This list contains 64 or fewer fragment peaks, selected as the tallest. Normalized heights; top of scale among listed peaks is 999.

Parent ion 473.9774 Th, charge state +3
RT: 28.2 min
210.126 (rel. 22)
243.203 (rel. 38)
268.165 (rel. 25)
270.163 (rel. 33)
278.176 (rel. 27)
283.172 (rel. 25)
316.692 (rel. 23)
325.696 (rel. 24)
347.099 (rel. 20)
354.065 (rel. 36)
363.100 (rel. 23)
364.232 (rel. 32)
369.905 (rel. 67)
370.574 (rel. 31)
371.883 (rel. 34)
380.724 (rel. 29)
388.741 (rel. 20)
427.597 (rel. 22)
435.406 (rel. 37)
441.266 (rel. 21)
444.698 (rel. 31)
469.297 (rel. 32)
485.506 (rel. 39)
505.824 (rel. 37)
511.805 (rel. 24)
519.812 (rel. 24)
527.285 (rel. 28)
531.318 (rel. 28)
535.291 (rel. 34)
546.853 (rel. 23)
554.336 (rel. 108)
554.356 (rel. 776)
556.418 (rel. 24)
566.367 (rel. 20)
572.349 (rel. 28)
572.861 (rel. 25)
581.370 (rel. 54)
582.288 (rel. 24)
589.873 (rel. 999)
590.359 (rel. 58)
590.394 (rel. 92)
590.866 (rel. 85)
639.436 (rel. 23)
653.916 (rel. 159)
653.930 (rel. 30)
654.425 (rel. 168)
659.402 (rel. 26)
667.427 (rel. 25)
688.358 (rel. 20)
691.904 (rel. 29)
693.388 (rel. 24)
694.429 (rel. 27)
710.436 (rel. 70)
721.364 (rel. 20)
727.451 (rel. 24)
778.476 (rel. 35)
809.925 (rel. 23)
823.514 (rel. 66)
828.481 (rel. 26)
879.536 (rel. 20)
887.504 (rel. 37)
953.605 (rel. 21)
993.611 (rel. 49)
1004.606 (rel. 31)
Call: LKAPGIIPRISVR
Conf.: 0.90
Formula: C65H118N20O15
Theoretical neutral mass: 1418.9086 Da
Mass error: +1.3 ppm
Intensity explained: 57%
Bond coverage: 5 of 12
From protein: ATP synthase F(1) complex subunit alpha, mitochondrial (Atp5f1a, Q03265)
Residues: 174-186
Observed mass: 1418.910 Da
Assignments:
internal-PGI: 268.165
y6++: 364.232
y10+++: 369.905
y9++: 505.824
y10++: 554.356
y11-NH3++: 581.370
y11++: 589.873
y12++: 653.916
y6-NH3: 710.436
y6: 727.451
y7-NH3: 823.514
y9-NH3: 993.611

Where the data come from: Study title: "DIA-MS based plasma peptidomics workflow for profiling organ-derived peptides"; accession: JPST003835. Organism: Mus musculus. Endogenous peptide extraction from mouse plasma (6 µL equivalent) and organs (400 µg equivalent); timsTOF HT LC-MS with DDA and DIA acquisition; some liver DDA runs compare precursor charge ranges 1-5 and 2-5. Conditions of this sample: material: liver; extract: endogenous peptide extract. Digestion protocol: none (no protease). Instrument for these spectra: timsTOF HT.